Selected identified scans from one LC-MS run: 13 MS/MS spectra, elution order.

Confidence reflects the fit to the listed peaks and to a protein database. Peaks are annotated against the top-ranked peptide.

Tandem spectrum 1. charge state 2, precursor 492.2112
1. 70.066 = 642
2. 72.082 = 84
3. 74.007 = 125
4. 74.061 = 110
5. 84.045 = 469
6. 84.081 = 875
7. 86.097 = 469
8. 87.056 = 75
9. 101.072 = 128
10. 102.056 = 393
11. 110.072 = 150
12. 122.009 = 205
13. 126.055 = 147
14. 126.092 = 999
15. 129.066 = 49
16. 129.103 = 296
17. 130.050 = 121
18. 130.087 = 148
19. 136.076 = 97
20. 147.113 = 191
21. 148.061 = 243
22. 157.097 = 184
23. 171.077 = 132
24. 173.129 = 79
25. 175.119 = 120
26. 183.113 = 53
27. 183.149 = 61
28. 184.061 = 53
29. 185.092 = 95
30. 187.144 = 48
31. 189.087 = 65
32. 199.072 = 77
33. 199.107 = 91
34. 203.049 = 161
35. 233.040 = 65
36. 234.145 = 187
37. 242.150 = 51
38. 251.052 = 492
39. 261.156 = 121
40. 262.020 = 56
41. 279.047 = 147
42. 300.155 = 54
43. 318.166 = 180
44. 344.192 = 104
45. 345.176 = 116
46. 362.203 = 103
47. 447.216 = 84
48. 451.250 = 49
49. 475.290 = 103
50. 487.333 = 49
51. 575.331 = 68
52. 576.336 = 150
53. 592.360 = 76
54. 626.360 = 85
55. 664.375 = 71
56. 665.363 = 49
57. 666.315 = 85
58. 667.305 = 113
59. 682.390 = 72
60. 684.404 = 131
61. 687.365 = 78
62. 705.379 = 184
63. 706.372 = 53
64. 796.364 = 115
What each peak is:
147.113 → y1
234.145 → y2
362.203 → y3
475.290 → y4
576.336 → y5
705.379 → y6
279.047 → b2
129.103 → y1-18
130.087 → y1-17
344.192 → y3-18
345.176 → y3-17
687.365 → y6-18
122.009 → a1
251.052 → a2
74.061 → imm. T
84.045 → imm. E-18
84.081 → imm. K-17
86.097 → imm. L/I
101.072 → imm. Q
102.056 → imm. E
Candidate: C[+45.9877]EETLQSK
Confidence in the match: 90%

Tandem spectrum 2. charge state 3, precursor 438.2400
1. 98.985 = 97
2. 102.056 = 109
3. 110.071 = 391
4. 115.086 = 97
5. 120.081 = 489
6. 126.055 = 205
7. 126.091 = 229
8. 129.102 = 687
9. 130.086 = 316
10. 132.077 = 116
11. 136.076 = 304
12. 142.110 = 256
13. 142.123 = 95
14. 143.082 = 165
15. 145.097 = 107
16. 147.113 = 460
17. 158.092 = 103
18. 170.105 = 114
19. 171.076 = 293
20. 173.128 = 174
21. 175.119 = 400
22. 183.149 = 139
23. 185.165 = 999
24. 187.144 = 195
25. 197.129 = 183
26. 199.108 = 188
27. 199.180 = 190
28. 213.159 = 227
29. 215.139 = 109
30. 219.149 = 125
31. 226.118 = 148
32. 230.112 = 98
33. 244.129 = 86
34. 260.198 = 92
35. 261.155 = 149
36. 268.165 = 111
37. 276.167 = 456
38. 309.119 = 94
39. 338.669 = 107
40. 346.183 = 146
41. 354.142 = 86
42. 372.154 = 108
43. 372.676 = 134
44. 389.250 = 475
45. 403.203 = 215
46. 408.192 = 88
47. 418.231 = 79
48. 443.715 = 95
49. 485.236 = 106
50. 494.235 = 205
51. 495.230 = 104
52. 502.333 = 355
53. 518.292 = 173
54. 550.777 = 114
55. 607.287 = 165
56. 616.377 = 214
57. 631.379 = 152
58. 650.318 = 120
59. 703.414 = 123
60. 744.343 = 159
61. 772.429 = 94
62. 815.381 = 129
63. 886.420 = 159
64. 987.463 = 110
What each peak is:
147.113 → y1
261.155 → y2
607.287 → y5
744.343 → y6
372.676 → y6(2+)
815.381 → y7
408.192 → y7(2+)
886.420 → y8
443.715 → y8(2+)
987.463 → y9
494.235 → y9(2+)
550.777 → y10(2+)
213.159 → b2
129.102 → y1-18
130.086 → y1-17
244.129 → y2-17
485.236 → y9-18(2+)
185.165 → a2
110.071 → imm. H
Candidate: VILTAAHNTMNK
Confidence in the match: 99%
Mods: none; Molecular formula: C56H97N17O17S; Error: +1.0 ppm; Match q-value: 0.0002; Protein match: LP21446p (Dmel\CG18563, Q9VJD6)

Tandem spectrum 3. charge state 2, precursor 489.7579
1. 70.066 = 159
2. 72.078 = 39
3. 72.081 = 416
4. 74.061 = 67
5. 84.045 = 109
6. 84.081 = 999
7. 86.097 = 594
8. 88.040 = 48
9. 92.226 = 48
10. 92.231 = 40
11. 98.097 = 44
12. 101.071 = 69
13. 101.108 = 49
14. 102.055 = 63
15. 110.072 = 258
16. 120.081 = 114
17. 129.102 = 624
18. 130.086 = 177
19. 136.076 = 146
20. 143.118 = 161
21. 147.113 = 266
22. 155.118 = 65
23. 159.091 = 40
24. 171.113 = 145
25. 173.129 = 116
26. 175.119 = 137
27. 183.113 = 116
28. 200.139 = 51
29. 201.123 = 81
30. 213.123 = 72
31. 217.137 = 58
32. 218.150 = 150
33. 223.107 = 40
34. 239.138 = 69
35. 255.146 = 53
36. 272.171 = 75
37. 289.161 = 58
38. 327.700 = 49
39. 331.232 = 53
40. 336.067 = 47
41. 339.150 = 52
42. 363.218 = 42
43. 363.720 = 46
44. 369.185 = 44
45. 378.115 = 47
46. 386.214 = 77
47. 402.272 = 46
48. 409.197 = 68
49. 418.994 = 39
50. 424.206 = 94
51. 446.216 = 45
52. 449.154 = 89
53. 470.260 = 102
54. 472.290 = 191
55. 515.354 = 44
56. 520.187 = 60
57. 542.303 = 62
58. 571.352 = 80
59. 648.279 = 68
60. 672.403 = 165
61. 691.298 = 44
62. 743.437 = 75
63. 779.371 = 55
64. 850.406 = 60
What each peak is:
147.113 → y1
218.150 → y2
331.232 → y3
402.272 → y4
515.354 → y5
779.371 → y7
850.406 → y8
200.139 → b2
648.279 → b6
129.102 → y1-18
130.086 → y1-17
201.123 → y2-17
183.113 → b2-17
101.108 → a1
336.067 → internal-AC[+45.9877]D
378.115 → internal-C[+45.9877]DI
449.154 → internal-AC[+45.9877]DI
84.081 → imm. K-17
86.097 → imm. L/I
88.040 → imm. D
Candidate: KAC[+45.9877]DIALAK
Confidence in the match: 90%
Protein match: Apolipophorins (apolpp, Q9V496)

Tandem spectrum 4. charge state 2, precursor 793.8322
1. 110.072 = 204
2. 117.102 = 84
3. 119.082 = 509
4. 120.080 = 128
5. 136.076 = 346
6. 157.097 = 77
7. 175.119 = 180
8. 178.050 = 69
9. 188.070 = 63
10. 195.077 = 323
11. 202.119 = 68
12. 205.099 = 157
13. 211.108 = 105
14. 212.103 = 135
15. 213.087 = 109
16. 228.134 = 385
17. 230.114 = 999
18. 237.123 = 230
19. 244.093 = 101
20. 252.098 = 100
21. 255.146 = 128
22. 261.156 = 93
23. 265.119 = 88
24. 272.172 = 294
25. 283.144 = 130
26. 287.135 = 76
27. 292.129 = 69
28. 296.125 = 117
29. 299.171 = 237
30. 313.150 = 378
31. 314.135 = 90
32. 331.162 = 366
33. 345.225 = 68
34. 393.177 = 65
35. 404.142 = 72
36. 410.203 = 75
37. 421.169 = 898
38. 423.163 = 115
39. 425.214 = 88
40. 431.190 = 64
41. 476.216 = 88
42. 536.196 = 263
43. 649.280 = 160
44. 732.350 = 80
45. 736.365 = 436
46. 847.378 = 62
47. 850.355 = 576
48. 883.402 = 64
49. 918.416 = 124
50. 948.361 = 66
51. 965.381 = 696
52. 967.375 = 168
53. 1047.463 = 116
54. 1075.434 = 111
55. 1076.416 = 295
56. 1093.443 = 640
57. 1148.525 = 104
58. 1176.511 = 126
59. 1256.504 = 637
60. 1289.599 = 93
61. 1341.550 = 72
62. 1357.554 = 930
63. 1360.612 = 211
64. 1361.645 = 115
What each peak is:
175.119 → y1
272.172 → y2
421.169 → y3
536.196 → y4
649.280 → y5
850.355 → y7
965.381 → y8
1093.443 → y9
1256.504 → y10
1357.554 → y11
230.114 → b2
331.162 → b3
255.146 → y2-17
404.142 → y3-17
948.361 → y8-17
1075.434 → y9-18
1076.416 → y9-17
212.103 → b2-18
213.087 → b2-17
313.150 → b3-18
314.135 → b3-17
476.216 → b4-18
202.119 → a2
237.123 → internal-TY-28
244.093 → internal-QD
265.119 → internal-TY
292.129 → internal-YQ
393.177 → internal-QTY
136.076 → imm. Y
Candidate: TQTYQDNSLDC[+45.9877]PR
Confidence in the match: 90%
Protein match: Tequila, isoform G (teq, Q9VSU2)

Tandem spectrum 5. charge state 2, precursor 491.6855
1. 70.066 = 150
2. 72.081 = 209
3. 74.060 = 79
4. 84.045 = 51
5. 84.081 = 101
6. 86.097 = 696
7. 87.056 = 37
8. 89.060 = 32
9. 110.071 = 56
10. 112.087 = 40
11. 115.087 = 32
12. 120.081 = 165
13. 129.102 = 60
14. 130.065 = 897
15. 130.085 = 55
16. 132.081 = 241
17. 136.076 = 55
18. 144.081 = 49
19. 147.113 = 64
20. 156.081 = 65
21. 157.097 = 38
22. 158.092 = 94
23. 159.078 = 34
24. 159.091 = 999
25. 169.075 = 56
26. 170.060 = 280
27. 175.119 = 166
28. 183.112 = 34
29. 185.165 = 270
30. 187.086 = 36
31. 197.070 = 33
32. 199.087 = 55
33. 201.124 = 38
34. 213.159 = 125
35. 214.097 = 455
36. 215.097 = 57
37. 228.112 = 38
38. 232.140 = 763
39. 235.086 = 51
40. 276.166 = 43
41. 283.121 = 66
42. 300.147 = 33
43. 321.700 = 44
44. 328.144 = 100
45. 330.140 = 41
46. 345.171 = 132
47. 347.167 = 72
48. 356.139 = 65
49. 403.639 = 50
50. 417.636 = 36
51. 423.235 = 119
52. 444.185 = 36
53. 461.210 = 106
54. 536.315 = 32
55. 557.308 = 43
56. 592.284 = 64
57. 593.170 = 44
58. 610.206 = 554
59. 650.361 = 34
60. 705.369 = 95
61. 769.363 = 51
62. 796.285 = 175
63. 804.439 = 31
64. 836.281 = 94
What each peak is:
175.119 → y1
232.140 → y2
347.167 → y3
461.210 → y4
610.206 → y5
796.285 → y6
158.092 → y1-17
330.140 → y3-17
444.185 → y4-17
345.171 → a2
87.056 → imm. N
112.087 → imm. R-17
159.091 → imm. W
Candidate: WWC[+45.9877]NDGR
Confidence in the match: 90%
Protein match: Lysozyme C (LYZ, P00698)

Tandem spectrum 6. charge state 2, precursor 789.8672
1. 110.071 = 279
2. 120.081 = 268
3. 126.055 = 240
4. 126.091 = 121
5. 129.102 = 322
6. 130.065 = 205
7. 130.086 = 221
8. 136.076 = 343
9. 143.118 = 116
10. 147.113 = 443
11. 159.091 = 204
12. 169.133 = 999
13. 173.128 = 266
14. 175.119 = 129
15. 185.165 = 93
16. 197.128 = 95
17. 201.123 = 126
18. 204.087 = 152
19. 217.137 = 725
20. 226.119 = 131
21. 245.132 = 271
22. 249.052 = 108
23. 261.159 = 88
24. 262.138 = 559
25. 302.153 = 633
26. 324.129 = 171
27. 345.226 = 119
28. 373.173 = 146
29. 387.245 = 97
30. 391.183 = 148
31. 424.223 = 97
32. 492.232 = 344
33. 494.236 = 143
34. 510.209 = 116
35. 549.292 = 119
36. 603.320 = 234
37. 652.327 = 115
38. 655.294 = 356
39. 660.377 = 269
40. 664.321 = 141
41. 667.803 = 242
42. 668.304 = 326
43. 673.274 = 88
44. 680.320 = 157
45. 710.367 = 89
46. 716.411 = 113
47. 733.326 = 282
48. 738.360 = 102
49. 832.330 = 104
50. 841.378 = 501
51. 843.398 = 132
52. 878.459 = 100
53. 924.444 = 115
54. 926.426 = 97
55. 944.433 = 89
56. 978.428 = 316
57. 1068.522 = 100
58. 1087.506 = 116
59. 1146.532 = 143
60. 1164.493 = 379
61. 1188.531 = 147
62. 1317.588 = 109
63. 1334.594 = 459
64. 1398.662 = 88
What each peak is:
147.113 → y1
262.138 → y2
391.183 → y3
492.232 → y4
655.294 → y5
841.378 → y6
978.428 → y7
1164.493 → y9
1334.594 → y11
667.803 → y11(2+)
733.326 → y12(2+)
245.132 → b2
302.153 → b3
738.360 → b7
924.444 → b8
1087.506 → b9
1188.531 → b10
1317.588 → b11
129.102 → y1-18
130.086 → y1-17
373.173 → y3-18
217.137 → a2
710.367 → a7
324.129 → internal-GEH
510.209 → internal-GEHW
110.071 → imm. H
136.076 → imm. Y
159.091 → imm. W
668.304 → y11(2+) iso1
Candidate: LMGLGEHWYTEDK
Confidence in the match: 99%
Mods: none; Molecular formula: C71H103N17O22S; Error: +0.9 ppm; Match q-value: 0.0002; Protein match: Larval serum protein 1 beta chain (Lsp1beta, P11996)

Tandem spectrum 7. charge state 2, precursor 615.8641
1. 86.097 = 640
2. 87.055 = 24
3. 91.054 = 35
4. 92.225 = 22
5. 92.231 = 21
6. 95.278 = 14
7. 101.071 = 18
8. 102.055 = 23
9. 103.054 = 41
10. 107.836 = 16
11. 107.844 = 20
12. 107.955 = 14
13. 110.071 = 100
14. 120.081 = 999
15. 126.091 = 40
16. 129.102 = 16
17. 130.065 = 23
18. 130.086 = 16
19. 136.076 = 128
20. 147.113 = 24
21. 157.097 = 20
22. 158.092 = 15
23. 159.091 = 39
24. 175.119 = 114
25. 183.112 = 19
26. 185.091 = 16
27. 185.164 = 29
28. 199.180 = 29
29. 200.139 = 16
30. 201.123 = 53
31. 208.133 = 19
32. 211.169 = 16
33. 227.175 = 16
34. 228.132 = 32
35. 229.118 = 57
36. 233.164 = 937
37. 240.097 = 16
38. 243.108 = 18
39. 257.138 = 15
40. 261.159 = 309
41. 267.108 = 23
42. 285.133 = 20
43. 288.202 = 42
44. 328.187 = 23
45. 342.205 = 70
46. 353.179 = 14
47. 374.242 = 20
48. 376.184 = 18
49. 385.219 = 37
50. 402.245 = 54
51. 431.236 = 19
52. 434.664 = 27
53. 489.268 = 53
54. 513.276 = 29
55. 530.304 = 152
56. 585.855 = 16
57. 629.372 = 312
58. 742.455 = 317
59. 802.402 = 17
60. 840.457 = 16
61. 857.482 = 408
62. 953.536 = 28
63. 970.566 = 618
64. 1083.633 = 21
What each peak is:
175.119 → y1
288.202 → y2
402.245 → y3
530.304 → y4
629.372 → y5
742.455 → y6
857.482 → y7
970.566 → y8
261.159 → b2
374.242 → b3
489.268 → b4
158.092 → y1-17
385.219 → y3-17
513.276 → y4-17
840.457 → y7-17
953.536 → y8-17
233.164 → a2
199.180 → internal-IL-28
200.139 → internal-VQ-28
201.123 → internal-LD-28
227.175 → internal-IL
228.132 → internal-VQ
229.118 → internal-LD
243.108 → internal-QN
328.187 → internal-DIV
86.097 → imm. L/I
87.055 → imm. N
101.071 → imm. Q
120.081 → imm. F
Candidate: FILDIVQNIR
Confidence in the match: 99%
Mods: none; Molecular formula: C57H95N15O15; Error: +0.4 ppm; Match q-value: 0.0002; Protein match: Fat-body protein 1 (Fbp1, Q04691)

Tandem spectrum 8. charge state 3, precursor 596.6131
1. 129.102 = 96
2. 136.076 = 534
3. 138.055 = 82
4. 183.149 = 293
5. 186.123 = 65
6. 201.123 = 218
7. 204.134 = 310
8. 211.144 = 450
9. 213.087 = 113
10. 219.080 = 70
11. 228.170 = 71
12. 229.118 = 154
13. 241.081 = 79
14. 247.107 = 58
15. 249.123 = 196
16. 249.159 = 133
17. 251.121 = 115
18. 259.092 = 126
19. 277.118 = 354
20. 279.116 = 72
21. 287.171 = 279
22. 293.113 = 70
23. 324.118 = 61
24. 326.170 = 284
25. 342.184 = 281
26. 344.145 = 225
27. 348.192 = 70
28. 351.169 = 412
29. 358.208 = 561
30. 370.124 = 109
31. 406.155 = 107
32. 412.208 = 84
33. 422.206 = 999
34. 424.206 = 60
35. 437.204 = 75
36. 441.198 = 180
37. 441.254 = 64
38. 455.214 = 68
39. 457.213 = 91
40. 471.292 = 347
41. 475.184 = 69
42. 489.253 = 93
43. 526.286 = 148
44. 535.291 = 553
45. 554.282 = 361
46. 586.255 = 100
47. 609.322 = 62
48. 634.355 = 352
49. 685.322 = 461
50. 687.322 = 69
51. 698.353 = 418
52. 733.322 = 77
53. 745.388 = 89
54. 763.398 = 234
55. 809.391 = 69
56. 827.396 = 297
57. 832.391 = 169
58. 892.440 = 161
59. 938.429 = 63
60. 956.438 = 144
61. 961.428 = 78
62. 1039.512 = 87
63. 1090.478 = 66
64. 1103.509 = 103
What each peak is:
204.134 → y2
351.169 → y3
422.206 → y4
535.291 → y5
698.353 → y6
827.396 → y7
956.438 → y8
1103.509 → y9
229.118 → b2
344.145 → b3
441.198 → b4
554.282 → b5
685.322 → b6
832.391 → b7
961.428 → b8
1090.478 → b9
129.102 → y1-18
186.123 → y2-18
287.171 → y3-64
358.208 → y4-64
471.292 → y5-64
634.355 → y6-64
763.398 → y7-64
809.391 → y7-18
892.440 → y8-64
938.429 → y8-18
1039.512 → y9-64
201.123 → a2
526.286 → a5
183.149 → internal-PL-28
211.144 → internal-PL
213.087 → internal-DP
219.080 → internal-AM[Oxidation]
241.081 → internal-EE-18
249.123 → internal-FE-28
251.121 → internal-MF-28
259.092 → internal-EE
277.118 → internal-FE
279.116 → internal-MF
293.113 → internal-EY
326.170 → internal-DPL
342.184 → internal-PLM
348.192 → internal-YIA
455.214 → internal-EDPL
457.213 → internal-DPLM
489.253 → internal-PLMF
136.076 → imm. Y
Candidate: VEDPLMFEEYIAM[Oxidation]GK
Confidence in the match: 99%
Mods: oxidation on M13; Molecular formula: C80H122N16O26S2; Error: +1.0 ppm; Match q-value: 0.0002; Protein match: Larval serum protein 1 alpha chain (Lsp1alpha, P11995)

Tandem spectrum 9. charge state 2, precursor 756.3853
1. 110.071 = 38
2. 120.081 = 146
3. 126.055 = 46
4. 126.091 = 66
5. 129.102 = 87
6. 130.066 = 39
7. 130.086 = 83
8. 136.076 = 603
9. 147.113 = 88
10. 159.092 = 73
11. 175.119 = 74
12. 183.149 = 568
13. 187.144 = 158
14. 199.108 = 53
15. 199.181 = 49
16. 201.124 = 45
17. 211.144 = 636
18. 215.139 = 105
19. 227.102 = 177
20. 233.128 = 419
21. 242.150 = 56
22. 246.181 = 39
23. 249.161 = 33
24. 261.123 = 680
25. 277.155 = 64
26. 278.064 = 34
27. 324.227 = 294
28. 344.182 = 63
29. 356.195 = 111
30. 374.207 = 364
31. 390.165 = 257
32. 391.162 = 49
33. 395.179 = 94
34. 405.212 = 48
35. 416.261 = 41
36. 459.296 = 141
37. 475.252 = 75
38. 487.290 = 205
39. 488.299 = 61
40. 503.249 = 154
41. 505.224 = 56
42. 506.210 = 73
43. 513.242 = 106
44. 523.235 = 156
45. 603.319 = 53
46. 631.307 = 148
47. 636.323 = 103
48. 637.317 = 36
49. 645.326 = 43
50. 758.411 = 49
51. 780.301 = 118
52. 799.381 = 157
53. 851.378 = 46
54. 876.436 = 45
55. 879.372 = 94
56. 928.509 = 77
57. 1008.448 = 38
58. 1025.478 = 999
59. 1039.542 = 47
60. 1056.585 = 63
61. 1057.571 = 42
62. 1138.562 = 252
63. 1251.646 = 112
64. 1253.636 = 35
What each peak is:
147.113 → y1
246.181 → y2
395.179 → y3
523.235 → y4
636.323 → y5
799.381 → y6
1025.478 → y8
513.242 → y8(2+)
1138.562 → y9
1251.646 → y10
261.123 → b2
374.207 → b3
487.290 → b4
129.102 → y1-18
130.086 → y1-17
505.224 → y4-18
506.210 → y4-17
1008.448 → y8-17
356.195 → b3-18
233.128 → a2
459.296 → a4
183.149 → internal-PI-28
199.108 → internal-PE-28
211.144 → internal-PI
227.102 → internal-PE
242.150 → internal-LQ
249.161 → internal-YL-28
277.155 → internal-YL
278.064 → internal-QC[+45.9877]
324.227 → internal-PIL
390.165 → internal-PEY
405.212 → internal-YLQ
503.249 → internal-LPEY
631.307 → internal-PEYLQ
780.301 → internal-PEYLQC[+45.9877]
136.076 → imm. Y
Candidate: YPILPEYLQC[+45.9877]VK
Confidence in the match: 90%
Protein match: Ovalbumin (SERPINB14, P01012)

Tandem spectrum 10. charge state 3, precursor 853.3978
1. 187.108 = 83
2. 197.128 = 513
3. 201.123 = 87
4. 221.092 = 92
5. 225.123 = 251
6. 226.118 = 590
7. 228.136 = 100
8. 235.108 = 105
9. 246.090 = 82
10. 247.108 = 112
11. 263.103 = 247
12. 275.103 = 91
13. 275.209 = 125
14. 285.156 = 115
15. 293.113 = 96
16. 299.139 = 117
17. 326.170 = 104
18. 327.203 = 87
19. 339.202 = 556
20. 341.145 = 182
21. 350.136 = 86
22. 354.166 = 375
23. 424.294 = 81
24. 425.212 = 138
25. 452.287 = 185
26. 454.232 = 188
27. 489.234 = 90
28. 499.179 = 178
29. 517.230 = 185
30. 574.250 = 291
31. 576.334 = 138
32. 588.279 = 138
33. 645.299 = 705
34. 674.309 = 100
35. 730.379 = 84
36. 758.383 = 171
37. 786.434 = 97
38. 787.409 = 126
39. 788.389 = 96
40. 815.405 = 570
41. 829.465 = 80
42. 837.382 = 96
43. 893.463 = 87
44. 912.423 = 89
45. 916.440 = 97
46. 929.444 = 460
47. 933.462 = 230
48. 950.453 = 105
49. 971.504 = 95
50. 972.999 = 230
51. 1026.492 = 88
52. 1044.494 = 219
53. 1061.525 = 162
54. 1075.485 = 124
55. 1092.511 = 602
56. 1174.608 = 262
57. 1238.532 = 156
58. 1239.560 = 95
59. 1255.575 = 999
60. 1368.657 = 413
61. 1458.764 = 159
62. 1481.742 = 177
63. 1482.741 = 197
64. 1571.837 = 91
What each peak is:
425.212 → y3
588.279 → y4
645.299 → y5
758.383 → y6
815.405 → y7
929.444 → y8
1092.511 → y9
1255.575 → y10
1368.657 → y11
1481.742 → y12
225.123 → b2
354.166 → b3
517.230 → b4
574.250 → b5
912.423 → y8-17
1075.485 → y9-17
197.128 → a2
326.170 → a3
489.234 → a4
221.092 → internal-YG
226.118 → internal-PQ
228.136 → internal-GIG
275.103 → internal-EY-18
285.156 → internal-NGI
293.113 → internal-EY
339.202 → internal-PQL
341.145 → internal-DPQ
350.136 → internal-EYG
452.287 → internal-PQLI
454.232 → internal-DPQL
499.179 → internal-YGYD
1482.741 → y12 iso1
Candidate: [Gln->pyro-Glu]-QIEYGYDPQLIYYNGIGYSYR
Confidence in the match: 99%
Mods: cyclisation to pyroglutamate on the N-terminus; Molecular formula: C121H164N26O36; Error: -3.4 ppm; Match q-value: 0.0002; Protein match: Larval serum protein 1 gamma chain (Lsp1gamma, P11997)

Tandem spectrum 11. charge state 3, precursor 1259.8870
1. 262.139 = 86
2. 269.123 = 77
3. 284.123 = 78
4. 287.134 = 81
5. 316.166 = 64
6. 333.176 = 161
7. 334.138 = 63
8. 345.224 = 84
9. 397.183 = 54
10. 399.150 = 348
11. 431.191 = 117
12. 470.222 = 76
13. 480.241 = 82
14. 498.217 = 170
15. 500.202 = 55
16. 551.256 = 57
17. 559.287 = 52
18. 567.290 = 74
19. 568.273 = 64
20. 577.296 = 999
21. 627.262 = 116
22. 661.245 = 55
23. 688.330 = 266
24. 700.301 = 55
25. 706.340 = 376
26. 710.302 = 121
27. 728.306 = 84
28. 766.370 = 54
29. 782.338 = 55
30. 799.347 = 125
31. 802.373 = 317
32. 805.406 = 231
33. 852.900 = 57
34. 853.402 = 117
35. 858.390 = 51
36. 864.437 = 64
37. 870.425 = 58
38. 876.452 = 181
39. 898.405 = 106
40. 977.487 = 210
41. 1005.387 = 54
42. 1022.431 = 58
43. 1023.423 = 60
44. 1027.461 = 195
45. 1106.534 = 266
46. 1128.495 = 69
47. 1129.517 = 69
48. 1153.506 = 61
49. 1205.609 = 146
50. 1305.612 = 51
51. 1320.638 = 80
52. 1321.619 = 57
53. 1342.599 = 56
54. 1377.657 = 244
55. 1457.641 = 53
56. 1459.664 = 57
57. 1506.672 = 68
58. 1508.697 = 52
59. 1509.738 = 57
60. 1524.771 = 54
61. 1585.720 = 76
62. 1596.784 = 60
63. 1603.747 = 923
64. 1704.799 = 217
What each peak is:
262.139 → y2
333.176 → y3
480.241 → y4
577.296 → y5
706.340 → y6
805.406 → y7
876.452 → y8
977.487 → y9
1106.534 → y10
1205.609 → y11
1320.638 → y12
1377.657 → y13
1506.672 → y14
1603.747 → y15
802.373 → y15(2+)
1704.799 → y16
852.900 → y16(2+)
287.134 → b3
559.287 → y5-18
688.330 → y6-18
1585.720 → y15-18
1153.506 → y21-17(2+)
269.123 → b3-18
397.183 → b4-18
567.290 → b6-18
568.273 → b6-17
284.123 → internal-PEG
316.166 → internal-PFA
334.138 → internal-FAD
399.150 → internal-PEGD
431.191 → internal-SNTQ
498.217 → internal-PEGDV
627.262 → internal-PEGDVE
853.402 → y16(2+) iso1
Candidate: GQTQGLC[+45.9877]GTFNSNTQDDFLTPEGDVETAVEPFADK
Confidence in the match: 90%
Protein match: Hemolectin (Hml, Q9U5D0)

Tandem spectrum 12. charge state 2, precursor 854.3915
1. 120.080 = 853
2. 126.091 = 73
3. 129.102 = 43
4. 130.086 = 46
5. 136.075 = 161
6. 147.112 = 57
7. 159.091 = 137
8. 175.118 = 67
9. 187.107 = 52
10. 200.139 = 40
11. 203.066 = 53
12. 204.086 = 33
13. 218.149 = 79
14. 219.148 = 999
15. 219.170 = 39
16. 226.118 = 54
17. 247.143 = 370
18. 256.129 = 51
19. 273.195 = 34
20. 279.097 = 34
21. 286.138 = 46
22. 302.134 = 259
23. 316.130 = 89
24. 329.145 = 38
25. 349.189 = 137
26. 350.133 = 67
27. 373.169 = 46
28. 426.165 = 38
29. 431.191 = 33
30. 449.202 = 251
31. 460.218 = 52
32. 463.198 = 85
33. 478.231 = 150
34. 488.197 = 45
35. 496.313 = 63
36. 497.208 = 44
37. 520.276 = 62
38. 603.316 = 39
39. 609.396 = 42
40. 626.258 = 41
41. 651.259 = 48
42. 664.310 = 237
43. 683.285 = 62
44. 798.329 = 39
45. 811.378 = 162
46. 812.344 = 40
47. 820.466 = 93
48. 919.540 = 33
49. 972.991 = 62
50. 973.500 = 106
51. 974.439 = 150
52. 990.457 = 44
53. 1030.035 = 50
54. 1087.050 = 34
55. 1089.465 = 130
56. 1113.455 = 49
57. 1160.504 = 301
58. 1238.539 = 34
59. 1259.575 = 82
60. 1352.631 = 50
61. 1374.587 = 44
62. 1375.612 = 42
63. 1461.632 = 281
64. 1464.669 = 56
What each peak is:
147.112 → y1
218.149 → y2
349.189 → y3
478.231 → y4
664.310 → y5
811.378 → y6
974.439 → y7
1089.465 → y8
1160.504 → y9
1259.575 → y10
1374.587 → y11
1461.632 → y12
247.143 → b2
449.202 → b4
129.102 → y1-18
130.086 → y1-17
200.139 → y2-18
460.218 → y4-18
431.191 → b4-18
219.148 → a2
187.107 → internal-VS
203.066 → internal-SD
279.097 → internal-DY
286.138 → internal-DVA
302.134 → internal-VSD
316.130 → internal-WE
350.133 → internal-ADY
373.169 → internal-SDVA
426.165 → internal-DYF
463.198 → internal-FWE
626.258 → internal-YFWE
120.080 → imm. F
136.075 → imm. Y
159.091 → imm. W
Candidate: FVSDVADYFWEMAK
Confidence in the match: 99%
Mods: none; Molecular formula: C81H110N16O23S; Error: +2.0 ppm; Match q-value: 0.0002; Protein match: GH07914p (BG:DS00941.11, Q961T9)

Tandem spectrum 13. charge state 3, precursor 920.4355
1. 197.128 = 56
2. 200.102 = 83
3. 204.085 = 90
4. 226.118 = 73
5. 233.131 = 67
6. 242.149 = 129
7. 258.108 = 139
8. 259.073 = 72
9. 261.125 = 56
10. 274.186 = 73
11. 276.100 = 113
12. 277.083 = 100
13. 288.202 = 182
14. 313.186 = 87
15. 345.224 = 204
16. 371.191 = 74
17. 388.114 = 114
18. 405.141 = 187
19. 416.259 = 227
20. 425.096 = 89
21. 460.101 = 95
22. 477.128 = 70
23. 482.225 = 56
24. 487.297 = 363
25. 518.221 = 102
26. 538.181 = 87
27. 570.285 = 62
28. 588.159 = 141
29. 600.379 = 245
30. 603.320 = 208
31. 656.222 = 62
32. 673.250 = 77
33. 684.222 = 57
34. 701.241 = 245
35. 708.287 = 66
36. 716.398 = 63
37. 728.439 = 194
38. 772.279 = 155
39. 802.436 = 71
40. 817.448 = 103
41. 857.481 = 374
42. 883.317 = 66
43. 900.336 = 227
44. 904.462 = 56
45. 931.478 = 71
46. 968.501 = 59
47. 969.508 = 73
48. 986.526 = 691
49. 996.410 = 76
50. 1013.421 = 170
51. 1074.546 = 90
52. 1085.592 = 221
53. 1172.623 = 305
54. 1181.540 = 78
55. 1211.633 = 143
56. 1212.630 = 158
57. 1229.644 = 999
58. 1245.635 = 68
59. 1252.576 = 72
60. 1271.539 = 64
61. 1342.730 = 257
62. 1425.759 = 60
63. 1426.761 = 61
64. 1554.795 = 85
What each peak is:
288.202 → y2
416.259 → y3
487.297 → y4
600.379 → y5
728.439 → y6
857.481 → y7
986.526 → y8
1085.592 → y9
1172.623 → y10
1229.644 → y11
1342.730 → y12
460.101 → b3
588.159 → b4
701.241 → b5
772.279 → b6
900.336 → b7
1013.421 → b8
1211.633 → y11-18
1425.759 → y13-64
684.222 → b5-17
708.287 → b6-64
883.317 → b7-17
673.250 → a5
200.102 → internal-AQ
233.131 → internal-M[+15.9949]I-28
242.149 → internal-QL
258.108 → internal-QE
259.073 → internal-EM[+15.9949]-18
261.125 → internal-M[+15.9949]I
276.100 → internal-M[+15.9949]Q
277.083 → internal-EM[+15.9949]
313.186 → internal-QLA
371.191 → internal-IQE
405.141 → internal-QEM[+15.9949]
425.096 → internal-C[+45.9877]M[+15.9949]Q
538.181 → internal-C[+45.9877]M[+15.9949]QL
1212.630 → y11-18 iso1
1426.761 → y13-64 iso1
Candidate: YC[+45.9877]M[+15.9949]QLAQIQEM[+15.9949]IGSVEEQLAQLR
Confidence in the match: 90%
Protein match: Keratin, type I cytoskeletal 14 (KRT14, P02533)

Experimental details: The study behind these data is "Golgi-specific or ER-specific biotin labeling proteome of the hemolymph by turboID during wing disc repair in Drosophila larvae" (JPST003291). In terms of species, the sample is from Drosophila melanogaster. Sample conditions: material: larval hemolymph; genotype: fat body Mgat2-V5-TurboID (Golgi-targeted); treatment: wing disc ablation. The protease used was trypsin. Which instrument and fragmentation? Q Exactive and HCD.